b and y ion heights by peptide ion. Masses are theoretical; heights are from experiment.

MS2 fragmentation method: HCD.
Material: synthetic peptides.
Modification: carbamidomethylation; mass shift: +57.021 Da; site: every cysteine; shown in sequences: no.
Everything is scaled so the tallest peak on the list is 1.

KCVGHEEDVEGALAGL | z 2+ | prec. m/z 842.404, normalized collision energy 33
1. [656.285, 1.000] (b12++)
2. [620.767, 0.780] (b11++)
3. [478.201, 0.330] (b8++)
4. [189.123, 0.210] (y2)
5. [527.735, 0.210] (b9++)
6. [592.256, 0.200] (b10++)
7. [712.827, 0.150] (b13++)
8. [1311.563, 0.140] (b12)
9. [132.102, 0.120] (y1)
10. [260.160, 0.120] (y3)
11. [955.394, 0.100] (b8)
12. [582.282, 0.090] (b5)
13. [711.324, 0.070] (b6)
14. [1054.462, 0.070] (b9)
15. [1183.505, 0.060] (b10)
16. [748.346, 0.050] (b14++)
17. [840.367, 0.050] (b7)
18. [373.245, 0.040] (y4)
19. [1240.526, 0.040] (b11)
20. [289.133, 0.030] (b2)
21. [388.201, 0.030] (b3)
22. [445.223, 0.020] (b4)
23. [648.807, 0.010] (y13++)
24. [776.857, 0.010] (b15++)
25. [1424.647, 0.010] (b13)

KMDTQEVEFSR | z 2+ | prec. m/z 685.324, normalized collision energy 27
1. [1110.506, 1.000] (y9)
2. [1241.547, 0.880] (y10)
3. [995.479, 0.480] (y8)
4. [637.330, 0.340] (y5)
5. [766.373, 0.320] (y6)
6. [375.170, 0.310] (b3)
7. [894.432, 0.220] (y7)
8. [409.219, 0.200] (y3)
9. [538.262, 0.200] (y4)
10. [175.119, 0.170] (y1)
11. [260.143, 0.140] (b2)
12. [262.151, 0.100] (y2)
13. [961.430, 0.100] (b8)
14. [733.319, 0.090] (b6)
15. [832.387, 0.080] (b7)
16. [1195.530, 0.060] (b10)
17. [604.276, 0.050] (b5)
18. [1108.498, 0.050] (b9)
19. [476.217, 0.040] (b4)
20. [621.277, 0.040] (y10++)

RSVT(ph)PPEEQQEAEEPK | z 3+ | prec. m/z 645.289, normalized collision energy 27
1. [830.389, 1.000] (y7)
2. [702.330, 0.990] (y6)
3. [847.371, 0.930] (b7)
4. [705.823, 0.900] (y12++)
5. [524.223, 0.840] (b4)
6. [244.166, 0.720] (y2)
7. [573.288, 0.660] (y5)
8. [976.414, 0.480] (b8)
9. [958.448, 0.380] (y8)
10. [1087.490, 0.310] (y9)
11. [373.208, 0.280] (y3)
12. [502.251, 0.260] (y4)
13. [1104.472, 0.240] (b9)
14. [479.727, 0.200] (y8++)
15. [488.710, 0.200] (b8++)
16. [681.290, 0.170] (b11++)
17. [616.769, 0.160] (b10++)
18. [311.141, 0.150] (b5++)
19. [621.276, 0.140] (b5)
20. [552.740, 0.130] (b9++)
21. [359.668, 0.120] (b6++)
22. [415.698, 0.090] (y7++)
23. [424.189, 0.080] (b7++)
24. [147.113, 0.070] (y1)
25. [544.249, 0.070] (y9++)
26. [781.330, 0.070] (b13++)
27. [1216.533, 0.070] (y10)
28. [657.296, 0.050] (y11++)
29. [716.809, 0.050] (b12++)

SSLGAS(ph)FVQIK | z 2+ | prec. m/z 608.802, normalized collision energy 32
1. [929.449, 1.000] (y8)
2. [147.113, 0.680] (y1)
3. [260.197, 0.600] (y2)
4. [175.071, 0.440] (b2)
5. [487.324, 0.390] (y4)
6. [521.770, 0.360] (y9++)
7. [388.255, 0.340] (y3)
8. [634.392, 0.300] (y5)
9. [801.391, 0.300] (y6)
10. [1042.533, 0.120] (y9)
11. [345.177, 0.100] (b4)

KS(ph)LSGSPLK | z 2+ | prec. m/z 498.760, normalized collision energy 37
1. [357.250, 1.000] (y3)
2. [147.113, 0.857] (y1)
3. [701.419, 0.411] (y7)
4. [588.335, 0.375] (y6)
5. [640.270, 0.196] (b6)
6. [260.197, 0.179] (y2)
7. [501.303, 0.161] (y5)
8. [444.282, 0.143] (y4)
9. [296.101, 0.071] (b2)
10. [868.418, 0.036] (y8)

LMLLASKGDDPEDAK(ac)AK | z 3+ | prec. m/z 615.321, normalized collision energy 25
1. [800.415, 1.000] (y7)
2. [743.873, 0.420] (y14++)
3. [687.331, 0.380] (y13++)
4. [245.132, 0.310] (b2)
5. [358.216, 0.120] (b3)
6. [651.812, 0.110] (y12++)
7. [865.935, 0.090] (y16++)
8. [400.711, 0.080] (y7++)
9. [1087.490, 0.040] (y10)
10. [459.293, 0.030] (y4)
11. [574.320, 0.030] (y5)
12. [608.296, 0.030] (y11++)
13. [1044.539, 0.030] (b10)
14. [147.113, 0.020] (y1)
15. [471.300, 0.020] (b4)
16. [703.362, 0.020] (y6)
17. [915.442, 0.020] (y8)
18. [522.773, 0.010] (b10++)

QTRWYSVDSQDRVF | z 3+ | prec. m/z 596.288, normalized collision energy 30
1. [866.400, 1.000] (y7)
2. [751.373, 0.650] (y6)
3. [822.389, 0.440] (b6)
4. [536.283, 0.380] (y4)
5. [664.341, 0.280] (y5)
6. [166.086, 0.190] (y1)
7. [735.357, 0.190] (b5)
8. [761.855, 0.170] (b12++)
9. [421.256, 0.140] (y3)
10. [921.458, 0.140] (b7)
11. [965.469, 0.130] (y8)
12. [411.698, 0.110] (b6++)
13. [1036.485, 0.100] (b8)
14. [1052.501, 0.090] (y9)
15. [368.182, 0.070] (b5++)
16. [518.746, 0.070] (b8++)
17. [572.294, 0.070] (b4)
18. [701.325, 0.060] (y11++)
19. [811.390, 0.060] (b13++)
20. [779.376, 0.050] (y12++)
21. [829.900, 0.050] (y13++)
22. [332.674, 0.040] (y5++)
23. [376.190, 0.040] (y6++)
24. [386.215, 0.040] (b3)
25. [230.114, 0.020] (b2)
26. [265.155, 0.020] (y2)
27. [562.262, 0.020] (b9++)

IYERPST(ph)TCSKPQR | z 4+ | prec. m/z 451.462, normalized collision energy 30
1. [400.230, 1.000] (y3)
2. [615.357, 0.280] (y5)
3. [563.919, 0.180] (y13+++)
4. [175.119, 0.170] (y1)
5. [528.325, 0.140] (y4)
6. [438.721, 0.110] (y7++)
7. [775.388, 0.110] (y6)
8. [509.564, 0.100] (y12+++)
9. [388.198, 0.080] (y6++)
10. [200.619, 0.060] (y3++)
11. [277.155, 0.050] (b2)
12. [303.178, 0.030] (y2)
13. [308.182, 0.030] (y5++)
14. [621.271, 0.030] (y10++)
15. [264.666, 0.020] (y4++)

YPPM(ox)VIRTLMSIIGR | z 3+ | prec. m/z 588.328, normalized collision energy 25
1. [751.931, 1.000] (y13++)
2. [261.123, 0.250] (b2)
3. [544.302, 0.050] (b9++)
4. [545.341, 0.040] (y5)
5. [676.381, 0.040] (y6)
6. [800.457, 0.040] (y14++)
7. [609.822, 0.030] (b10++)
8. [175.119, 0.020] (y1)
9. [580.353, 0.020] (y10++)
10. [629.887, 0.020] (y11++)
11. [703.405, 0.020] (y12++)
12. [345.224, 0.010] (y3)
13. [458.309, 0.010] (y4)
14. [523.811, 0.010] (y9++)

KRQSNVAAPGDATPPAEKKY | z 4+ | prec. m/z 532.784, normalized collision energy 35
1. [416.732, 1.000] (y7++)
2. [562.794, 0.630] (b11++)
3. [832.456, 0.430] (y7)
4. [855.480, 0.350] (b8)
5. [735.404, 0.340] (y6)
6. [428.243, 0.310] (b8++)
7. [368.205, 0.230] (y6++)
8. [598.313, 0.230] (b12++)
9. [392.725, 0.170] (b7++)
10. [310.176, 0.140] (y2)
11. [784.442, 0.120] (b7)
12. [438.271, 0.110] (y3)
13. [357.206, 0.090] (b6++)
14. [505.281, 0.090] (b10++)
15. [182.081, 0.080] (y1)
16. [614.337, 0.080] (b5)
17. [637.325, 0.080] (y12++)
18. [638.351, 0.070] (y5)
19. [648.836, 0.070] (b13++)
20. [564.288, 0.050] (b17+++)
21. [713.405, 0.050] (b6)
22. [567.314, 0.040] (y4)
23. [307.672, 0.030] (b5++)
24. [432.893, 0.030] (b13+++)
25. [476.770, 0.030] (b9++)
26. [285.203, 0.020] (b2)
27. [933.504, 0.020] (y8)
28. [467.256, 0.010] (y8++)
29. [588.798, 0.010] (y11++)

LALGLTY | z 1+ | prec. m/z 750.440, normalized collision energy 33
1. [355.234, 1.000] (b4)
2. [283.129, 0.580] (y2)
3. [185.128, 0.380] (b2)
4. [468.318, 0.130] (b5)
5. [298.213, 0.110] (b3)
6. [566.318, 0.090] (y5)
7. [182.081, 0.080] (y1)
8. [569.366, 0.080] (b6)